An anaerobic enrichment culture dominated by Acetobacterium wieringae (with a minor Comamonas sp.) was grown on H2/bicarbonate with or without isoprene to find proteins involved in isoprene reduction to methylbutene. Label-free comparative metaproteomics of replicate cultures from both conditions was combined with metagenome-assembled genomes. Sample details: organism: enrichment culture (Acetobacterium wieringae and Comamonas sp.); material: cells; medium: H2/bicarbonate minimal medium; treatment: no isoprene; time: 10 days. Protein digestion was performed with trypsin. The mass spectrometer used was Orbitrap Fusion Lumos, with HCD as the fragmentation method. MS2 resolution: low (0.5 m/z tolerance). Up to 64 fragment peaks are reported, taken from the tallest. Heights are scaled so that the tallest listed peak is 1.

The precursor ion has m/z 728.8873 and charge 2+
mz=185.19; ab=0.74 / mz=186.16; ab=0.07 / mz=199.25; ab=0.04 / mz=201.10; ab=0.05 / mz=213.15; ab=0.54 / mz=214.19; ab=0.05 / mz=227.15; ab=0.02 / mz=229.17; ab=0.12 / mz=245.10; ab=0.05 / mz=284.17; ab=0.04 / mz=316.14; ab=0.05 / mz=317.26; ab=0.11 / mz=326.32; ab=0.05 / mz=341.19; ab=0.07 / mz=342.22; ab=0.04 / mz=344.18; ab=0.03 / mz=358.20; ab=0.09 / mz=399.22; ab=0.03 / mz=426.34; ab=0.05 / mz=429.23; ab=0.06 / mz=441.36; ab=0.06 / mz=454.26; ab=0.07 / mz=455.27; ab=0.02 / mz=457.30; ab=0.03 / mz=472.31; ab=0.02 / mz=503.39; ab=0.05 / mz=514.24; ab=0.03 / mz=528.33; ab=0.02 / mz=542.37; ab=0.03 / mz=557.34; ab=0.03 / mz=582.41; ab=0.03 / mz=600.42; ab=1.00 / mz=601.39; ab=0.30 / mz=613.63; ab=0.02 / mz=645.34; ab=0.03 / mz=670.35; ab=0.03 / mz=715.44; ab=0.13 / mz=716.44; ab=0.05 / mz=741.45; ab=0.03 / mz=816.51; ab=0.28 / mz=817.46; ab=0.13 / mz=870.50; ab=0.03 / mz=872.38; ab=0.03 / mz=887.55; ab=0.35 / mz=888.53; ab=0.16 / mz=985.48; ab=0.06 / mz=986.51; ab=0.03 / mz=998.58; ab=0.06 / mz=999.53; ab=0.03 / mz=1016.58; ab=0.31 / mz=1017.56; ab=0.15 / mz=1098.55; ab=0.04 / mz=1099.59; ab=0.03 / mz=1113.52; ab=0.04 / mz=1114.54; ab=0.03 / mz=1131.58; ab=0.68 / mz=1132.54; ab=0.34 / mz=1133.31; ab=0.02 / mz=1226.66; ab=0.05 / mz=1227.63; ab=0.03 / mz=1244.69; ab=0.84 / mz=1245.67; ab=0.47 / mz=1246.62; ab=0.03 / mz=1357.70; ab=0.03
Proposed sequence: VILDEATDPWGIK
Conf.: very high
Formula: C67H105N15O21; Explained intensity: 83%
Ions assigned:
- y3, 317.26
- y4, 503.39
- y5, 600.42
- y6, 715.44
- y6^2, 358.20
- y7, 816.51
- y8, 887.55
- y9, 1016.58
- y10, 1131.58
- y11, 1244.69
- y12, 1357.70
- b2, 213.15
- b3, 326.32
- b4, 441.36
- y5-H2O, 582.41
- y8-NH3, 870.50
- y9-H2O, 998.58
- y10-H2O, 1113.52
- y11-H2O, 1226.66
- a2, 185.19
- a5, 542.37
- y5 iso1, 601.39
- y6 iso1, 716.44
- y7 iso1, 817.46
- y8 iso1, 888.53
- y9 iso1, 1017.56
- y10 iso1, 1132.54
- y11 iso1, 1245.67